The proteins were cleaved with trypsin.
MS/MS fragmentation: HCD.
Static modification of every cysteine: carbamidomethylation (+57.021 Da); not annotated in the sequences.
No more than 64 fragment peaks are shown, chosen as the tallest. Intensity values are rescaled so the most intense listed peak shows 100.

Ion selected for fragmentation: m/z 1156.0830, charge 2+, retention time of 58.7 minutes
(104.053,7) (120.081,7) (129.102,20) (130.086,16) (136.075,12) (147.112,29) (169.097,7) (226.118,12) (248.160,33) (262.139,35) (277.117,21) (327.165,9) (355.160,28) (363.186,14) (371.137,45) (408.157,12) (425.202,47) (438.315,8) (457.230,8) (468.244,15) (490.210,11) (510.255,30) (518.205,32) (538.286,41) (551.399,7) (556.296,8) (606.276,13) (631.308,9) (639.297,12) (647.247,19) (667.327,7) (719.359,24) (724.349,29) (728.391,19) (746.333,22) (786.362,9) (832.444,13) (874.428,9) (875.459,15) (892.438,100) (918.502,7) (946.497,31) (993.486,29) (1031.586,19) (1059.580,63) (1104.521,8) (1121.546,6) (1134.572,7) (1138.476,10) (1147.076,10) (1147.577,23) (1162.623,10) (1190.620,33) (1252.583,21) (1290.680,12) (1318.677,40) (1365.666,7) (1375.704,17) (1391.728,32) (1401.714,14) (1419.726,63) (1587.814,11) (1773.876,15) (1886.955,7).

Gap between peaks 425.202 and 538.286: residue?
Observed difference: 113.084. Matching residue: leucine or isoleucine (L/I). Residue mass: 113.084.

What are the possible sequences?
LVTREEFAIMQTPAGELYDK
Estimated probability: 99%

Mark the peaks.
104.053 [Imm-M] | 120.081 [Imm-F] | 129.102 [y1-H2O] | 130.086 [y1-NH3] | 136.075 [Imm-Y] | 147.112 [y1] | 169.097 [int. PA] | 226.118 [int. PAG] | 262.139 [y2] | 277.117 [int. EF] | 327.165 [int. QTP] | 355.160 [int. PAGE] | 425.202 [y3] | 468.244 [int. PAGEL] | 538.286 [y4] | 631.308 [int. PAGELY] | 667.327 [y5] | 724.349 [y6] | 728.391 [b6] | 874.428 [y8-H2O] | 875.459 [b7] | 892.438 [y8] | 918.502 [a8] | 946.497 [b8] | 993.486 [y9] | 1031.586 [a9] | 1059.580 [b9] | 1104.521 [y10-NH3] | 1121.546 [y10] | 1147.076 [p-H2O++] | 1147.577 [p-NH3++] | 1162.623 [a10] | 1190.620 [b10] | 1252.583 [y11] | 1290.680 [a11] | 1318.677 [b11] | 1365.666 [y12] | 1391.728 [a12] | 1401.714 [b12-H2O] | 1419.726 [b12] | 1587.814 [b14] | 1773.876 [b16] | 1886.955 [b17]

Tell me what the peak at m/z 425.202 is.
The peak at m/z 425.202 is y3: the last 3 residues (YDK), charge 1+.

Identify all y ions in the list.
y1, y2, y3, y4, y5, y6, y8, y9, y10, y11 and y12.

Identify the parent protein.
Stalled ribosome sensor GCN1 (GCN1, Q92616), residues 757 to 776.

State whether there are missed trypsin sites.
The missed-cleavage count is 1, with no cut after R4.